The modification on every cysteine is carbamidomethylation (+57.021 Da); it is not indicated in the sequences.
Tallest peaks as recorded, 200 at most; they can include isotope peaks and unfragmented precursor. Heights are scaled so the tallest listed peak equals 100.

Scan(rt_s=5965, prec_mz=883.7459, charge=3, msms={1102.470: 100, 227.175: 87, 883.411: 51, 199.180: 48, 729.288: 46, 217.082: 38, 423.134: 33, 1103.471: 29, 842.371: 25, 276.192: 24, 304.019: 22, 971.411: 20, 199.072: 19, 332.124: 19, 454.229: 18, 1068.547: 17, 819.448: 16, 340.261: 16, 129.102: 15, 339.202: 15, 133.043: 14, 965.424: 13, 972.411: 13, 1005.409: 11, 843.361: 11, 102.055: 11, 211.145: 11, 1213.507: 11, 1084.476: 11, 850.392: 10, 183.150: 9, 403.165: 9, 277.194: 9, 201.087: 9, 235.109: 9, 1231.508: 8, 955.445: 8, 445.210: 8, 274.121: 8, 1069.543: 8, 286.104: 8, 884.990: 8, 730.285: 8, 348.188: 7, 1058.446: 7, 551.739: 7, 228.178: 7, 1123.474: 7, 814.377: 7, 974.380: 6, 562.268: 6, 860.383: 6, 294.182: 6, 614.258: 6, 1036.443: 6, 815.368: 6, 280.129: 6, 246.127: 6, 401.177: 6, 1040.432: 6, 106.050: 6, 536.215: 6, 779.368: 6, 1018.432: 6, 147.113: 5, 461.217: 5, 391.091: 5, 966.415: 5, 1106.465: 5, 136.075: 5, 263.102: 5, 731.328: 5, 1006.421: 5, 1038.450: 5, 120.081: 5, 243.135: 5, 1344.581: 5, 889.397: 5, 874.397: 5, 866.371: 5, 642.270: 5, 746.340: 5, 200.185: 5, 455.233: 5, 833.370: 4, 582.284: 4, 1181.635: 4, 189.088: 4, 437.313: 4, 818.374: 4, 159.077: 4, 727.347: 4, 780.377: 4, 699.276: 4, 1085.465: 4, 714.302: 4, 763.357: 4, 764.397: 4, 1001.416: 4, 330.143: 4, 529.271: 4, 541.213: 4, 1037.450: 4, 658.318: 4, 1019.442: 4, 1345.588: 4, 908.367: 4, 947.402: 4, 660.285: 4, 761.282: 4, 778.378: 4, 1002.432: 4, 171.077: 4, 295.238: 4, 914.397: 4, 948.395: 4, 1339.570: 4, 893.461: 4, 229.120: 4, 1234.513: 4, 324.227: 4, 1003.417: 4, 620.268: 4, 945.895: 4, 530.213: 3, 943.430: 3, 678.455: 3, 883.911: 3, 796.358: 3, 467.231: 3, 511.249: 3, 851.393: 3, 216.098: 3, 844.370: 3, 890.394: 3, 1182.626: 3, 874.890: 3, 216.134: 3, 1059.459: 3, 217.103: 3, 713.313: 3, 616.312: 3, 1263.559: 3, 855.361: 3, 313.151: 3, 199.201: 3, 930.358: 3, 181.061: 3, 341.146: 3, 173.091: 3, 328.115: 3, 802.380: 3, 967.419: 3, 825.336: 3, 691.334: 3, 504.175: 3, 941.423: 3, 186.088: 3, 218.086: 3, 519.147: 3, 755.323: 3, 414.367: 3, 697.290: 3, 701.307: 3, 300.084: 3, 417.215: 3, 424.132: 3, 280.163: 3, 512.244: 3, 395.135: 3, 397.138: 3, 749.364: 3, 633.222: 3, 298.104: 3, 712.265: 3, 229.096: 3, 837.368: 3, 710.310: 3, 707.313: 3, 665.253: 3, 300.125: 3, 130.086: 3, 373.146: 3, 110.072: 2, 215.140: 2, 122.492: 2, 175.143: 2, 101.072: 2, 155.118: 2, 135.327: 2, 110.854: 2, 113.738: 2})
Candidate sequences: {"IIIPLQDCDIESESADSKTNNAES": "90%"}
Modified residues: only the fixed ones; Calculated mass: 2648.2123 Da; Share of listed intensity explained: 33%; Cleavages seen: 13 of 23; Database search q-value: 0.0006; From protein: Uncharacterized protein (HCBAA847_1755, A0AAI8MNH9); Location: 107-130; Species: Helicobacter cinaedi; Measured neutral mass: 2648.216 Da; Residues the ladder does not order: L5-Q6, D7-D9, S12-E13, K18-E23
Peaks accounted for: b2 at 227.18, a2 at 199.18, internal PLQDCD at 729.29, y2-H2O at 217.08, internal PLQD at 454.23, b9 at 1068.55, b3 at 340.26, internal PLQ at 339.20, C(cam) immonium at 133.04, y9 at 965.42, E immonium at 102.06, y8 at 850.39, b9 iso1 at 1069.54, internal PLQDCD iso1 at 730.29, b2 iso1 at 228.18, y11 at 1123.47, internal PLQDC at 614.26, y10 at 1036.44, internal TNNA at 401.18, y1 at 106.05, y10-H2O at 1018.43, internal DCD at 391.09, y11-NH3 at 1106.47, y10 iso2 at 1038.45, y7-NH3 at 746.34, a2 iso1 at 200.19, internal PLQD iso1 at 455.23, y8-NH3 at 833.37, b10 at 1181.64, b4 at 437.31, y7 at 763.36, internal TNN at 330.14, y10 iso1 at 1037.45, y10-H2O iso1 at 1019.44, y9-H2O at 947.40, y13 at 1339.57, y12-H2O at 1234.51, internal IIP at 324.23, b6 at 678.46, y8 iso1 at 851.39, internal DCDI at 504.18, y2-H2O iso1 at 218.09, Q immonium at 101.07

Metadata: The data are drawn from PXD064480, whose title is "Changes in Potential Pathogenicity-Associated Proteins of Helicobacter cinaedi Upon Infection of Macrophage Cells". The sample material stems from Helicobacter cinaedi CCUG 18818 = ATCC BAA-847. Sample details: strain: ATCC BAA-847. Proteolysis was carried out with trypsin. Mass spectrometer: Q Exactive HF.